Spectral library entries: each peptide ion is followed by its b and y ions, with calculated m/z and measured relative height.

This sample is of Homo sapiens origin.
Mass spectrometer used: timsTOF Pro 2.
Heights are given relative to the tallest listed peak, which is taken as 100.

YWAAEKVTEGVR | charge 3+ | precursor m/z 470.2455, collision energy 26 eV
[331.21, 56] y(3)
[350.15, 78] b(2)
[394.73, 50] y(7)^2
[460.25, 11] y(4)
[530.29, 50] y(10)^2
[561.30, 81] y(5)
[623.33, 12] y(11)^2
[660.37, 100] y(6)
[788.46, 62] y(7)
[988.54, 22] y(9)

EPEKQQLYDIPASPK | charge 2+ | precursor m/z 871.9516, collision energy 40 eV
[402.23, 39] y(4)
[499.29, 79] y(5)
[890.46, 100] y(8)
[1131.53, 91] b(9)
[1244.62, 19] b(10)
[1341.67, 44] b(11)

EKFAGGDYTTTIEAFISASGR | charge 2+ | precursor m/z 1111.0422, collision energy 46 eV
[476.25, 34] b(4)
[477.24, 18] y(5)
[590.33, 47] y(6)
[705.32, 16] b(7)
[937.47, 94] y(9)
[969.43, 18] b(9)
[1151.61, 16] y(11)
[1252.65, 100] y(12)
[1284.61, 34] b(12)
[1516.76, 47] y(14)
[1688.81, 18] y(16)

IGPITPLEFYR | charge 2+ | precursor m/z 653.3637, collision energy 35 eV
[268.17, 22] b(3)
[338.18, 4] y(2)
[482.30, 8] b(5)
[485.25, 18] y(3)
[579.35, 11] b(6)
[614.29, 13] y(4)
[727.38, 2] y(5)
[824.43, 100] y(6)
[925.48, 62] y(7)
[1038.56, 14] y(8)
[1135.61, 20] y(9)
[1192.64, 18] y(10)

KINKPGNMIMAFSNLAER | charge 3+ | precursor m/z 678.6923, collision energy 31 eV
[454.24, 53] y(8)^2
[484.32, 22] b(4)
[488.28, 68] y(4)
[498.79, 66] b(9)^2
[564.31, 47] b(10)^2
[599.83, 10] b(11)^2
[602.33, 48] y(5)
[673.36, 45] b(12)^2
[689.36, 12] y(6)
[836.43, 100] y(7)
[883.48, 10] b(8)
[896.95, 60] y(16)^2
[907.46, 60] y(8)
[1038.50, 10] y(9)
[1151.59, 12] y(10)

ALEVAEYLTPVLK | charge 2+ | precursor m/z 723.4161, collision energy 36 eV
[260.20, 18] y(2)
[314.17, 99] b(3)
[359.27, 19] y(3)
[413.24, 18] b(4)
[456.32, 61] y(4)
[484.28, 87] b(5)
[557.37, 76] y(5)
[613.32, 28] b(6)
[670.45, 100] y(6)
[776.38, 6] b(7)
[833.51, 27] y(7)
[962.56, 19] y(8)
[1033.59, 39] y(9)
[1087.57, 6] b(10)
[1132.66, 61] y(10)
[1261.70, 53] y(11)

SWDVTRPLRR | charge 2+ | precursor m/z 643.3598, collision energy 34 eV
[389.15, 20] b(3)
[488.21, 96] b(4)
[541.36, 46] y(4)
[589.26, 100] b(5)
[745.36, 43] b(6)
[955.50, 24] b(8)
[1111.60, 46] b(9)

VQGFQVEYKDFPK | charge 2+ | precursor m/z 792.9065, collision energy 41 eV
[391.23, 33] y(3)
[432.22, 9] b(4)
[506.26, 8] y(4)
[560.28, 9] b(5)
[659.35, 25] b(6)
[788.39, 28] b(7)
[797.42, 11] y(6)
[926.46, 29] y(7)
[1025.53, 100] y(8)
[1153.59, 40] y(9)
[1194.58, 33] b(10)
[1300.66, 18] y(10)
[1357.68, 43] y(11)

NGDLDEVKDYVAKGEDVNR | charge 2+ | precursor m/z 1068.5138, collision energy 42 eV
[388.23, 24] y(3)
[515.21, 44] b(5)
[632.30, 100] y(5)
[888.45, 80] y(8)
[986.44, 51] b(9)
[987.52, 24] y(9)
[1265.61, 91] y(11)
[1393.71, 47] y(12)
[1447.71, 22] b(13)

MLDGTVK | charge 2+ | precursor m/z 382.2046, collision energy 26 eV
[246.18, 8] y(2)
[347.23, 11] y(3)
[404.25, 100] y(4)
[519.28, 37] y(5)
[632.36, 42] y(6)

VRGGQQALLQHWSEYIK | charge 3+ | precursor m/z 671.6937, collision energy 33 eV
[313.67, 100] b(6)^2
[349.19, 9] b(7)^2
[405.73, 33] b(8)^2
[413.21, 40] y(6)^2
[423.26, 23] y(3)
[481.74, 41] y(7)^2
[602.31, 30] y(9)^2
[626.34, 9] b(6)
[639.33, 50] y(5)
[687.87, 52] b(12)^2
[697.37, 19] b(7)
[810.46, 76] b(8)
[825.41, 47] y(6)
[923.54, 28] b(9)
[933.98, 44] b(16)^2
[1051.60, 18] b(10)
[1090.53, 20] y(8)

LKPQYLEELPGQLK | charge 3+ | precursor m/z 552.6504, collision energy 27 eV
[271.67, 77] y(5)^2
[388.26, 31] y(3)
[436.75, 31] b(7)^2
[445.28, 19] y(4)
[467.30, 6] b(4)
[542.33, 100] y(5)
[630.36, 15] b(5)
[655.41, 12] y(6)
[659.36, 7] y(11)^2
[707.88, 17] y(12)^2
[743.45, 44] b(6)
[784.46, 15] y(7)
[872.49, 23] b(7)
[913.50, 6] y(8)
[1001.53, 33] b(8)
[1026.58, 23] y(9)

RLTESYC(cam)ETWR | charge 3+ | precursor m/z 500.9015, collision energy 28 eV
[361.20, 17] y(2)
[371.24, 33] b(3)
[462.25, 24] y(3)
[500.28, 33] b(4)
[587.31, 100] b(5)
[591.29, 54] y(4)
[750.38, 15] b(6)
[751.32, 36] y(5)
[910.41, 8] b(7)
[914.38, 38] y(6)

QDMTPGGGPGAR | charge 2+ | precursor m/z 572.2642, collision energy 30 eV
[244.09, 47] b(2)
[375.13, 8] b(3)
[476.18, 20] b(4)
[571.29, 55] y(7)
[668.35, 100] y(8)
[769.40, 38] y(9)
[900.44, 24] y(10)